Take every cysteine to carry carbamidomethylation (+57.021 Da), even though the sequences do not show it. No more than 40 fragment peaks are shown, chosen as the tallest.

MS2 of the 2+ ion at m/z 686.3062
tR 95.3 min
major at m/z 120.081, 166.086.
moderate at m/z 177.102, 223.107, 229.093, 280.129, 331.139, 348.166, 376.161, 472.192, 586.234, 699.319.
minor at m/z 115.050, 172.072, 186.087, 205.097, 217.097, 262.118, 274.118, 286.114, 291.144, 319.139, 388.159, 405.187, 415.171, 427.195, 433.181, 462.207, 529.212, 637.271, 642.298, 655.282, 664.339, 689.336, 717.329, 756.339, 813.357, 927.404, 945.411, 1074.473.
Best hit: GGGGFGGGGIGGGGFGGF - 99%
Elemental formula: C61H82N18O19
Calculated mass: 1370.6004 Da
Mass error: -1.8 ppm
Matched intensity: 85%
Protein match: Keratin, type II cytoskeletal 1 (KRT1, P04264)
Location: 105-122
Species: Homo sapiens
Stretches of unproven order: G7-I10
Ion assignments:
166.09  y1
223.11  y2
280.13  y3
427.20  y4
655.28  y8
115.05  b2
172.07  b3
229.09  b4
376.16  b5
433.18  b6
717.33  b10
945.41  b14
205.10  y2-18
262.12  y3-18
415.17  b6-18
472.19  b7-18
529.21  b8-18
586.23  b9-18
699.32  b10-18
756.34  b11-18
813.36  b12-18
927.40  b14-18
1074.47  b15-18
348.17  a5
405.19  a6
689.34  a10
319.14  int(GGGF)
120.08  imm F

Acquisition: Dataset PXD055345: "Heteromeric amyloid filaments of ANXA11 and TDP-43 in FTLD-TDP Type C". The specimen is from Homo sapiens. Sample details: material: prefrontal cortex, sarkosyl-insoluble filament extract; clinical group: FTLD-TDP type C; extract: sarkosyl-insoluble, chymotrypsin digest; fraction: 1. The peptides come from proteins digested with chymotrypsin. Fragment spectra were generated by HCD and measured on Q Exactive Plus.